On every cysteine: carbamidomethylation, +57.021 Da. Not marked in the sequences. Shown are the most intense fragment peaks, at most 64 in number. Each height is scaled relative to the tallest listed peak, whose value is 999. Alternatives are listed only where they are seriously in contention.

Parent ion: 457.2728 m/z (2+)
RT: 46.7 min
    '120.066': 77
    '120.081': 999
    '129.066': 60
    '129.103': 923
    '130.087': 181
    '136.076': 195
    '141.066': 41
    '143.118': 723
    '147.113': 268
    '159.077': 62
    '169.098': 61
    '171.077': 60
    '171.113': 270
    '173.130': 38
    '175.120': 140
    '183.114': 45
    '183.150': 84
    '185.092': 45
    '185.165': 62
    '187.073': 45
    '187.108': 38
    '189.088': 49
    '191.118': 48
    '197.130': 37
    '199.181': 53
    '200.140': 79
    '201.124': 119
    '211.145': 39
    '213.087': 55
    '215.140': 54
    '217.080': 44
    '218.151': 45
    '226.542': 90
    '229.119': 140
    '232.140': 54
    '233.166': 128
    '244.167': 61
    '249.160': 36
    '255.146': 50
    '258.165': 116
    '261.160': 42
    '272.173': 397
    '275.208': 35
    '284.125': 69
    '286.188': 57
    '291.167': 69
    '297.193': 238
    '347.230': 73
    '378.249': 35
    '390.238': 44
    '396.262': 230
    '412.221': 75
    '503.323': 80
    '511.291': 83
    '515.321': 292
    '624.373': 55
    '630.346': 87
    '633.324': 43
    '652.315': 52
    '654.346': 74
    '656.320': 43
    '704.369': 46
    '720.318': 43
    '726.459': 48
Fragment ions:
a2: 143.118
y5: 515.321
b2: 171.113
PAK internal: 297.193
PAKV internal: 396.262
y2-H2O: 201.124
y5²⁺: 258.165
y6: 630.346
y1: 120.066
DPAK internal: 412.221
y3: 347.230
DPA internal: 284.125
y5-H2O²⁺: 249.160
Likeliest peptide: GIIDPAKVT [95%]
Molecular formula: C41H72N10O13
Error: +3.3 ppm
Intensity explained: 30%
Specificity: one end was not made by the enzyme
Order not fixed by the main ion series: G1-I2, P5-A6, K7-V8

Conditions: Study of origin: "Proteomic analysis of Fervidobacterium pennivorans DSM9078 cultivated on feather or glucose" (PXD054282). Material from Fervidobacterium pennivorans DSM 9078 was analysed. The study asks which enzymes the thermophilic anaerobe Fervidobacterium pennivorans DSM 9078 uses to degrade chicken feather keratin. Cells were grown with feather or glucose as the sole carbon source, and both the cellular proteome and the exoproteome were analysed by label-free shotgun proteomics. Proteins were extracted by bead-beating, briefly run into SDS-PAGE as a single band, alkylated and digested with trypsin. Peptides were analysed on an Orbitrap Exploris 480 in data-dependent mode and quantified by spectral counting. Conditions of this sample: strain: DSM 9078; genome: CP003260. Enzymatic digestion was performed using trypsin. Instrument for these spectra: Orbitrap Exploris 480.